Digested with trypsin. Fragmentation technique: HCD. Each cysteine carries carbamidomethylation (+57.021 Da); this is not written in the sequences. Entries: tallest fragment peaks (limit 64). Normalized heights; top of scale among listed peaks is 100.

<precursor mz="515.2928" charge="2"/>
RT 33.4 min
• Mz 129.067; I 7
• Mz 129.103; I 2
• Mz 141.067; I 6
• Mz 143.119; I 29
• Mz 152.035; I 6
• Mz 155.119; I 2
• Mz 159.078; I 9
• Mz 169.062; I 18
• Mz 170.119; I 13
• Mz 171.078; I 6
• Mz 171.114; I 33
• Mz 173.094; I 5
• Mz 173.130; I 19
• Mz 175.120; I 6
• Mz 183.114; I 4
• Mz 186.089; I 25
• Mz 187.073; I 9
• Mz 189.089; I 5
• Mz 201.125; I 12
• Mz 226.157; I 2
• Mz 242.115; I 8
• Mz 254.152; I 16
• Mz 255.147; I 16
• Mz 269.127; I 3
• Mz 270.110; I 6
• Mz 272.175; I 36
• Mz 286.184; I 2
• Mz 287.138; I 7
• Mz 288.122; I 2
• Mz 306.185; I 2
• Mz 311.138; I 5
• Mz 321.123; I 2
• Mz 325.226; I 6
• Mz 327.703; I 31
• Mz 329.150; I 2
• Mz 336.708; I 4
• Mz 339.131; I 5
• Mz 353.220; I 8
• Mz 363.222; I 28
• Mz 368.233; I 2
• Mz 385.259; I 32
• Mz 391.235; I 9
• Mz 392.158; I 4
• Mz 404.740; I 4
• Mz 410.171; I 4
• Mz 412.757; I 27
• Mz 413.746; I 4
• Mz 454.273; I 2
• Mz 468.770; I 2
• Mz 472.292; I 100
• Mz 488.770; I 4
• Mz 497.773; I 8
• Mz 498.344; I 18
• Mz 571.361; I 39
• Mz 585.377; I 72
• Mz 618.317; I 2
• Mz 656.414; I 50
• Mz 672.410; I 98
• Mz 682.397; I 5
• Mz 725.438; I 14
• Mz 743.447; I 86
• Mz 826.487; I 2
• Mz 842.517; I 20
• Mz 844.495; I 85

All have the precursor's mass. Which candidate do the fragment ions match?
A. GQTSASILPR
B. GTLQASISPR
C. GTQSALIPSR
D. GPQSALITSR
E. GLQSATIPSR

Choice A (GQTSASILPR). Count the b and y ions that match: 10 for A, 4 for B, 7 for C, 1 for D and 3 for E.

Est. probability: 99%
Fragment ions:
- 141.067: internal-SA-H2O
- 159.078: internal-SA
- 169.062: b2-NH3
- 171.078: internal-TS-H2O
- 173.130: internal-SI-CO
- 175.120: y1
- 183.114: internal-SI-H2O
- 186.089: b2
- 189.089: internal-TS
- 201.125: internal-SI
- 255.147: y2-NH3
- 269.127: b3-H2O
- 270.110: b3-NH3
- 272.175: y2
- 287.138: b3
- 363.222: y7-H2O++
- 368.233: y3-NH3
- 385.259: y3
- 413.746: y8-H2O++
- 498.344: y4
- 585.377: y5
- 656.414: y6
- 725.438: y7-H2O
- 743.447: y7
- 826.487: y8-H2O
- 844.495: y8